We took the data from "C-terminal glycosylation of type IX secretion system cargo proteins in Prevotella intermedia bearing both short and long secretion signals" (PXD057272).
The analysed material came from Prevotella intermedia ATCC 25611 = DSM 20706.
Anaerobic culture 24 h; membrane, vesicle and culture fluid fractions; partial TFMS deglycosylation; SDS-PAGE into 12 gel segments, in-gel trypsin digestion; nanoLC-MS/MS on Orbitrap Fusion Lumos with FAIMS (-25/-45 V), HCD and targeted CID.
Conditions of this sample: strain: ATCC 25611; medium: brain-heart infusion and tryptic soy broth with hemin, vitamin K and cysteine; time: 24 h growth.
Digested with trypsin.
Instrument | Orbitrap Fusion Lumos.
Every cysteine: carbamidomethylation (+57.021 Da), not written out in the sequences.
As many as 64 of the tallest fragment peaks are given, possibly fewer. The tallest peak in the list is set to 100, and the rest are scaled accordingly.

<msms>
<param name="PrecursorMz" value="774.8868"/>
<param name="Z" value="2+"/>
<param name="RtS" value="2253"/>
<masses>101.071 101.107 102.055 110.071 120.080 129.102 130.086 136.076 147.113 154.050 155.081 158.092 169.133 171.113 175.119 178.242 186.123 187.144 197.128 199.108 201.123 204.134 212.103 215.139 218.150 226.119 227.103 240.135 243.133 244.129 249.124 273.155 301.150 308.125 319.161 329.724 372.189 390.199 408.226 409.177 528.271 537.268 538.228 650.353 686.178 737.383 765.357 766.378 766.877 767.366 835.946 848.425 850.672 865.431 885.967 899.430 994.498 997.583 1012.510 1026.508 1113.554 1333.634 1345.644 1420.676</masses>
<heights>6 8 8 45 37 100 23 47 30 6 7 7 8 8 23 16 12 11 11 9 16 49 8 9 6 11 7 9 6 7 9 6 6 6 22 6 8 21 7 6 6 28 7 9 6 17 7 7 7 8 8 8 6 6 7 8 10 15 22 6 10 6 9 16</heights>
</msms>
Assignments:
y1-H2O: 129.102
y2: 204.134
imm. Y: 136.076
imm. F: 120.080
y1: 147.113
b5: 537.268
y1-NH3: 130.086
y3: 319.161
b9: 1012.510
y4: 390.199
y7: 737.383
int SL: 201.123
y13: 1420.676
y2-H2O: 186.123
b9-H2O: 994.498
y10: 1113.554
int TF: 249.124
y6: 650.353
b12: 1345.644
b2-NH3: 199.108
y4-H2O: 372.189
a1: 101.107
b8: 899.430
prec-NH3++ isotope: 766.877
prec-NH3++: 766.378
imm. Q: 101.071
y3-H2O: 301.150
y12: 1333.634
int SGY: 308.125
b3: 273.155
Ranked matches:
  KSGYTFQSLFAN[Deamidated]GK, confident
Chemical formula: C71H105N17O22
Theoretical neutral mass: 1547.7620 Da
Error: -1.9 ppm
Intensity explained: 64%
Bonds covered: 12 of 13
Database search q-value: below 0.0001